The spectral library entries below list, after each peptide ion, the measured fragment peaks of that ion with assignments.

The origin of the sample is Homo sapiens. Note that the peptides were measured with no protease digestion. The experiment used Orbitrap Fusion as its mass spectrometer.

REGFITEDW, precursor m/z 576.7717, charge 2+
<pre>
102.0549, 39 <imm(E)>
110.0714, 39
118.0866, 24
120.0809, 125 <imm(F)>
129.1024, 93
134.4333, 23
136.0758, 128
140.1721, 27
146.0599, 28
147.1133, 24
159.0920, 186 <imm(W)>
173.1285, 25
173.4391, 177
173.4482, 68
183.1499, 27
188.0708, 544
201.0870, 65
205.0975, 174 <y1>
205.1188, 43
219.1489, 26
239.0955, 134
265.0222, 32
285.0099, 174
299.0621, 148
316.0155, 36
316.0480, 44
316.0751, 73
316.1328, 44
320.1250, 208 <y2>
330.0317, 37
355.0704, 643
399.2363, 46
415.0383, 46
416.8427, 39
418.9967, 59
420.7485, 43
420.7971, 57
420.8306, 51
462.2474, 70 <a4>
490.2423, 201 <b4>
495.2872, 84
554.8074, 42
587.7556, 46
596.3521, 121
603.3257, 306 <b5>
624.3486, 588
676.3817, 143 <a6>
686.3645, 180 <b6-H2O>
704.3761, 153 <b6>
750.0912, 45
805.4214, 381 <a7>
806.4875, 80
833.4191, 412 <b7>
834.4875, 211
876.4620, 189
877.9393, 69
878.0450, 63
919.5742, 161
931.4199, 104 <b8-NH3>
948.4473, 1000 <b8>
948.5670, 108
988.5637, 312
1111.7001, 64
1129.7115, 65
</pre>
Certainty: very high

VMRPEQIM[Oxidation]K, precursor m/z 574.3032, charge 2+
<pre>
110.0715, 155
129.1022, 148 <y1-H2O>
130.0862, 77 <y1-NH3>
147.1129, 86 <y1>
155.1182, 27
175.1193, 75
193.1084, 21
203.1213, 46 <a2>
212.1398, 43
221.1035, 47
230.1505, 146 <y2-CH4SO>
231.1165, 22 <b2>
234.0990, 48
260.1146, 57
276.1385, 20 <y2-H2O>
278.1249, 39
294.1489, 108 <y2>
296.1362, 92
315.6732, 33
355.1619, 36 <int PEQ>
357.1929, 36
387.2181, 117 <b3>
413.7344, 24
427.7314, 21 <b7++>
463.2396, 24
495.2380, 23
502.7429, 19
511.2634, 27 <int RPEQ>
533.2993, 70
533.7905, 50
542.3048, 586 <p-CH4SO++>
585.3187, 40 <a5>
613.3140, 294 <b5>
630.3405, 62
642.3054, 43
647.3522, 97
687.3473, 28
697.3888, 65 <y6-CH4SO>
704.3735, 526
713.3789, 121 <a6>
714.3688, 23
724.3441, 27 <b6-NH3>
741.3723, 1000 <b6>
760.3863, 25
761.3891, 70 <y6>
787.4108, 522
809.4340, 19
826.4619, 735 <a7>
836.4619, 38
837.4321, 22 <b7-NH3>
851.4102, 99
853.4853, 31 <y7-CH4SO>
854.4564, 458 <b7>
893.5043, 22
909.5007, 112
910.4927, 26
924.4683, 214
937.4944, 208 <b8-CH4SO>
955.5051, 151
984.5299, 29 <y8-CH4SO>
988.4653, 93
1001.4934, 72 <b8>
1003.4750, 65
1026.5229, 19
</pre>
Certainty: very high